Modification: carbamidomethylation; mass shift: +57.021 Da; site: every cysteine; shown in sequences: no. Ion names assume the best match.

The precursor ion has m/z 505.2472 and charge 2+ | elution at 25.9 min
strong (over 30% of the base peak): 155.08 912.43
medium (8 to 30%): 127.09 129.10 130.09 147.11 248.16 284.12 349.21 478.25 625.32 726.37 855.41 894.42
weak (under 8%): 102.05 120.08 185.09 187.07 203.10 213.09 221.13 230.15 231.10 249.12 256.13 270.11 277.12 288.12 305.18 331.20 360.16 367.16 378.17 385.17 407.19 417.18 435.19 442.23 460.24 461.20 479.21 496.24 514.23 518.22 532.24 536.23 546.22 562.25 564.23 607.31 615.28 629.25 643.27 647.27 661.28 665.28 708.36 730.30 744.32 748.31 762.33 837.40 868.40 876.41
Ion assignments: {"147.11": "y1", "248.16": "y2", "349.21": "y3", "478.25": "y4", "625.32": "y5", "726.37": "y6", "855.41": "y7", "912.43": "y8", "155.08": "b2", "284.12": "b3", "385.17": "b4", "532.24": "b5", "661.28": "b6", "762.33": "b7", "129.10": "y1-H2O", "130.09": "y1-NH3", "230.15": "y2-H2O", "331.20": "y3-H2O", "460.24": "y4-H2O", "607.31": "y5-H2O", "708.36": "y6-H2O", "837.40": "y7-H2O", "894.42": "y8-H2O", "367.16": "b4-H2O", "514.23": "b5-H2O", "643.27": "b6-H2O", "744.32": "b7-H2O", "127.09": "a2", "256.13": "a3", "496.24": "precursor-H2O^2+", "185.09": "internal-TT-H2O", "187.07": "internal-GE", "203.10": "internal-TT", "213.09": "internal-ET-H2O", "221.13": "internal-TF-CO", "231.10": "internal-ET", "249.12": "internal-TF", "270.11": "internal-GET-H2O", "277.12": "internal-FE", "288.12": "internal-GET", "360.16": "internal-ETF-H2O", "378.17": "internal-ETF", "435.19": "internal-GETF", "479.21": "internal-TFET", "102.05": "immonium E", "120.08": "immonium F"}
Match: PGETFETTK [99%]
Molecular formula: C44H68N10O17 | Theoretical neutral mass: 1008.4764 Da | Explained intensity: 92% | Backbone bonds with an ion: 8 of 8 | Taxon: Flavobacterium johnsoniae | Observed mass: 1008.480 Da | Residues whose order the peaks leave open: none

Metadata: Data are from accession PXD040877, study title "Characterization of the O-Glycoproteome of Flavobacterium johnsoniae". Sample organism: Flavobacterium johnsoniae UW101. Sample details: strain: UW101; extract: SDS-PAGE gel bands, trypsin digest. The protease used was trypsin. Recorded on Orbitrap Fusion Lumos.